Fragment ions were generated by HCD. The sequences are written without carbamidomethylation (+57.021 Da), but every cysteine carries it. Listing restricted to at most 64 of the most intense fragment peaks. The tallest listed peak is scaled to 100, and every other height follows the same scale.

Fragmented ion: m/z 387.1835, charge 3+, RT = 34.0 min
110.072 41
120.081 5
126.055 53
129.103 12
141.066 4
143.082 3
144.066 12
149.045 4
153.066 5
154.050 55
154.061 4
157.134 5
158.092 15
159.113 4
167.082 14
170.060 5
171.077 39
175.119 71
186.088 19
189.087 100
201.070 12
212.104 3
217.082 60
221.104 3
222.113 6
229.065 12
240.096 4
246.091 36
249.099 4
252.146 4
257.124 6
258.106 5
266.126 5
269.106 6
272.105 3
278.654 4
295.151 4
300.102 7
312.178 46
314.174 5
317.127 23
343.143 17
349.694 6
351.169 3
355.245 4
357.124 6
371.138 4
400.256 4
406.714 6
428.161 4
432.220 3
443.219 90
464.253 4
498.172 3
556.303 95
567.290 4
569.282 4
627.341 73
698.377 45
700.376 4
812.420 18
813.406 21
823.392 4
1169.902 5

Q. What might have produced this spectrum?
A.
- SEMNAALMHR	secure, 99%

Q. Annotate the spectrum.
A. 189.087 (a2), 556.303 (y4), 443.219 (y3), 627.341 (y5), 175.119 (y1), 217.082 (b2), 312.178 (y2), 698.377 (y6), 110.072 (immonium H), 246.091 (internal MN), 317.127 (internal MNA), 186.088 (internal NA), 812.420 (y7), 158.092 (y1-NH3), 406.714 (y7^2), 222.113 (y3^2), 269.106 (internal MH), 349.694 (y6^2), 257.124 (internal NAA), 314.174 (y5^2), 278.654 (y4^2), 295.151 (y2-NH3), 143.082 (internal AA)

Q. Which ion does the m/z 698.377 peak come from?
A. m/z 698.377 is assigned as y6, that is, the last 6 residues (AALMHR), charge 1+.

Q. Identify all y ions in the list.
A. y1, y2, y3, y4, y5, y6 and y7.

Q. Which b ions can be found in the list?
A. b2.

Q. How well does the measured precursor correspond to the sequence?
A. The theoretical m/z is 387.1831, which gives an error of +1.1 ppm.